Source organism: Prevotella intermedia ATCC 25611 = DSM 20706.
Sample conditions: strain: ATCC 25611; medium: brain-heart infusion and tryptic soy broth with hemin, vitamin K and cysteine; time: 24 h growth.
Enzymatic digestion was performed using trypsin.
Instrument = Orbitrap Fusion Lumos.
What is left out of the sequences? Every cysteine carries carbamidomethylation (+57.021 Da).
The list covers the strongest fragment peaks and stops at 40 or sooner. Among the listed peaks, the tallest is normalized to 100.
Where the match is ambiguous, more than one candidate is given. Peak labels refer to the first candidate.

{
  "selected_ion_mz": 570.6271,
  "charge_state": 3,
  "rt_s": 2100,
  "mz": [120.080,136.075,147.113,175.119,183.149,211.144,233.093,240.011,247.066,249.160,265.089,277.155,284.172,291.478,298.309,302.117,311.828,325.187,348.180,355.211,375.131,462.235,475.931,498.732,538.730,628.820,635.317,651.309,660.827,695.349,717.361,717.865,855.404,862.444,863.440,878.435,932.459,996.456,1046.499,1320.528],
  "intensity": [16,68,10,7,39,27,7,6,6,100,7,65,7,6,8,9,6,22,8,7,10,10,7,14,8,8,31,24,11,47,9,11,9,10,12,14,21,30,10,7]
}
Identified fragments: {"147.113": "y_1", "284.172": "y_2", "355.211": "y_3", "695.349": "y_6", "348.180": "y_6²⁺", "996.456": "y_9", "498.732": "y_9²⁺", "660.827": "y_12²⁺", "717.361": "y_13²⁺", "277.155": "b_2", "932.459": "y_9-CH4SO", "1046.499": "y_10-CH4SO", "628.820": "y_12-CH4SO²⁺", "249.160": "a_2", "183.149": "int(LP-CO)", "211.144": "int(LP)", "302.117": "int(PGM[Oxidation])", "325.187": "int(PIN)", "136.075": "imm Y", "717.865": "y_13²⁺ iso1"}
Best match: YILPINPGM[Oxidation]PQDAHK - 0.99
Elemental formula: C77H120N20O22S | Calculated mass: 1708.8607 Da | Explained intensity: 71% | Bond coverage: 7 of 14 | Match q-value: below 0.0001 | Precursor neutral mass: 1708.859 Da | Order not shown by the fragments: Y1-I2, P4-N6, P7-M9, P10-D12